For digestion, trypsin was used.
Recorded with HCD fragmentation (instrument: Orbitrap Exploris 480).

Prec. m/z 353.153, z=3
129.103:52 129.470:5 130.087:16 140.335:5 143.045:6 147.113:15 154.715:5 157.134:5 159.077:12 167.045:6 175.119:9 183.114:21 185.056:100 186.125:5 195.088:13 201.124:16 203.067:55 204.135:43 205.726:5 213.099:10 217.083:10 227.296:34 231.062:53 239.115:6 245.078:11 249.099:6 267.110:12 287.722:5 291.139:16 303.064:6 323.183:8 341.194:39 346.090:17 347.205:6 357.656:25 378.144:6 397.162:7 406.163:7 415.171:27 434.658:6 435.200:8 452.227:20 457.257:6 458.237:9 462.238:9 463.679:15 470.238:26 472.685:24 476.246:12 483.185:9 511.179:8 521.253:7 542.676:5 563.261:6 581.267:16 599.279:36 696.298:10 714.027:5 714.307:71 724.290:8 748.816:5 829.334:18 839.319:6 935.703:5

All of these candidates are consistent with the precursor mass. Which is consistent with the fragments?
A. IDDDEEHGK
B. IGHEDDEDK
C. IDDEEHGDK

Answer: A (IDDDEEHGK).

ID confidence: 99%
Fragment ions: 714.307 y6, 203.067 int DD-28, 231.062 int DD, 129.103 y1-18, 204.135 y2, 341.194 y3, 599.279 y5, 415.171 y7^2, 470.238 y4, 357.656 y6^2, 472.685 y8^2, 452.227 y4-18, 829.334 y7, 346.090 int DDD, 130.087 y1-17, 201.124 a2, 291.139 y5-18^2, 581.267 y5-18, 463.679 y8-18^2, 147.113 y1, 195.088 int HG, 267.110 int EH, 245.078 int DE, 217.083 int DE-28, 696.298 y6-18, 323.183 y3-18, 511.179 int DEEH, 406.163 y7-18^2, 249.099 int EH-18, 239.115 int EH-28, 186.125 y2-18